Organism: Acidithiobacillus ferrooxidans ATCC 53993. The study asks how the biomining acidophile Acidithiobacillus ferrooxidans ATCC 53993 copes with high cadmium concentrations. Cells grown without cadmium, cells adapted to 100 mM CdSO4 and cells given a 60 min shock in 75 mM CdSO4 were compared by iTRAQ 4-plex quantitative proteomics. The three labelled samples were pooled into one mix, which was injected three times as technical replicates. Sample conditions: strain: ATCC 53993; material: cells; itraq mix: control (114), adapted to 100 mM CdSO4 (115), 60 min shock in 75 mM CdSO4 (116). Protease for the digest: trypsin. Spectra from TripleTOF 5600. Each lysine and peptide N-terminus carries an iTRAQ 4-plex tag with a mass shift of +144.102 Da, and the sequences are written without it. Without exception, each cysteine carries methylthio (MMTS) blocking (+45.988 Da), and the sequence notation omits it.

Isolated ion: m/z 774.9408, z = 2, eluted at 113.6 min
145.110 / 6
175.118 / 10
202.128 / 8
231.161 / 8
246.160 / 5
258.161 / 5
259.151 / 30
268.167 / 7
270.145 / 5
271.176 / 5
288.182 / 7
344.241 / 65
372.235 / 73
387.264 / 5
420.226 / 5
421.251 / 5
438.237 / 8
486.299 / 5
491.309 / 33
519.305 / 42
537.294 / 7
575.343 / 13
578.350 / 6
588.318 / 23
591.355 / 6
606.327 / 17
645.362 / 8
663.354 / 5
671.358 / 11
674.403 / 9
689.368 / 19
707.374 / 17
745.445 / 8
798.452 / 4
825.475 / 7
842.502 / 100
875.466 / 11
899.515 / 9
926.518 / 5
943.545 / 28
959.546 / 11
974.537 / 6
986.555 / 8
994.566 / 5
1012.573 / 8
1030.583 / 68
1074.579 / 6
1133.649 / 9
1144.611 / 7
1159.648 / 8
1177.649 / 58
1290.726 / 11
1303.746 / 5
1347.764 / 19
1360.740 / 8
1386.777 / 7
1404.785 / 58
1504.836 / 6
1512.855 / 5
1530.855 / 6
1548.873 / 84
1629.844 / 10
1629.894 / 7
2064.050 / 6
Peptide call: GGLFSTPAVSTVIR (almost certain, 99%)
Modifications: only the fixed ones; Elemental formula: C67[13C]3H117N18[15N]O20; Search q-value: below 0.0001
Assignments: 145.11 -> intact tag, 175.12 -> y1, 202.13 -> b1, 231.16 -> a2, 259.15 -> b2, 271.18 -> y2-NH3, 344.24 -> a3, 372.24 -> b3, 387.26 -> y3, 491.31 -> a4, 519.31 -> b4, 575.34 -> y5, 588.32 -> b5-H2O, 606.33 -> b5, 674.40 -> y6, 689.37 -> b6-H2O, 707.37 -> b6, 745.45 -> y7, 825.48 -> y8-NH3, 842.50 -> y8, 875.47 -> b8, 926.52 -> y9-NH3, 943.55 -> y9, 974.54 -> b9, 1012.57 -> y10-H2O, 1030.58 -> y10, 1144.61 -> b11-H2O, 1159.65 -> y11-H2O, 1177.65 -> y11, 1290.73 -> y12, 1347.76 -> y13, 1548.87 -> parent